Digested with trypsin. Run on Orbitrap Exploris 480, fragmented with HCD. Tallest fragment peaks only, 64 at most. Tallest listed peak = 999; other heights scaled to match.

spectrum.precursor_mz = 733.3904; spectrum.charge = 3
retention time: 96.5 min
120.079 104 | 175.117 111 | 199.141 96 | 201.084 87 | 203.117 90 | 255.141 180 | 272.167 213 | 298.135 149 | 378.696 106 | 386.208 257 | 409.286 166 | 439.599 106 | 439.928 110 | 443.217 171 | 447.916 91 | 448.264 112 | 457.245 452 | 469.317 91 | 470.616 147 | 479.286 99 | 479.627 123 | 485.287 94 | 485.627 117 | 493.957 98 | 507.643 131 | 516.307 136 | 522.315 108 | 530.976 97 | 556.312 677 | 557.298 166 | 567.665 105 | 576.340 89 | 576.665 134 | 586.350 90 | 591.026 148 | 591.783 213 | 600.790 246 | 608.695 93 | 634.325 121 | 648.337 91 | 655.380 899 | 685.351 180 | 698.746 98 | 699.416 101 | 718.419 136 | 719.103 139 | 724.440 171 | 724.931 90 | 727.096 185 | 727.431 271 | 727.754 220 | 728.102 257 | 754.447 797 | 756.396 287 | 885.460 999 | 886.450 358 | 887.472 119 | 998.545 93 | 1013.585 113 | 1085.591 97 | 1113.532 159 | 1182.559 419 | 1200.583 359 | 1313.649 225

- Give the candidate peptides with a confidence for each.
  1) RAGELSAAELDSLMVVVANPR, 0.99

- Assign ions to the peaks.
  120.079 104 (unknown) | 175.117 111 (y1) | 199.141 96 (internal VV) | 201.084 87 (internal AE) | 203.117 90 (unknown) | 255.141 180 (y2-NH3) | 272.167 213 (y2) | 298.135 149 (unknown) | 378.696 106 (b8^2) | 386.208 257 (y3) | 409.286 166 (unknown) | 439.599 106 (unknown) | 439.928 110 (unknown) | 443.217 171 (b9^2) | 447.916 91 (unknown) | 448.264 112 (unknown) | 457.245 452 (y4) | 469.317 91 (unknown) | 470.616 147 (unknown) | 479.286 99 (unknown) | 479.627 123 (unknown) | 485.287 94 (unknown) | 485.627 117 (unknown) | 493.957 98 (unknown) | 507.643 131 (unknown) | 516.307 136 (unknown) | 522.315 108 (unknown) | 530.976 97 (unknown) | 556.312 677 (y5) | 557.298 166 (unknown) | 567.665 105 (unknown) | 576.340 89 (unknown) | 576.665 134 (unknown) | 586.350 90 (unknown) | 591.026 148 (unknown) | 591.783 213 (b12-H2O^2) | 600.790 246 (b12^2) | 608.695 93 (unknown) | 634.325 121 (unknown) | 648.337 91 (b13-H2O^2) | 655.380 899 (y6) | 685.351 180 (b7) | 698.746 98 (unknown) | 699.416 101 (unknown) | 718.419 136 (unknown) | 719.103 139 (unknown) | 724.440 171 (unknown) | 724.931 90 (unknown) | 727.096 185 (unknown) | 727.431 271 (unknown) | 727.754 220 (unknown) | 728.102 257 (unknown) | 754.447 797 (y7) | 756.396 287 (b8) | 885.460 999 (unknown) | 886.450 358 (unknown) | 887.472 119 (unknown) | 998.545 93 (unknown) | 1013.585 113 (unknown) | 1085.591 97 (y10) | 1113.532 159 (b11) | 1182.559 419 (b12-H2O) | 1200.583 359 (b12) | 1313.649 225 (b13)

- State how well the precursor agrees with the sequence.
  The computed m/z is 733.3914; the error is therefore -1.4 ppm.

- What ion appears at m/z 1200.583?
  m/z 1200.583 corresponds to b12, i.e. the first 12 residues (RAGELSAAELDS), charge 1+.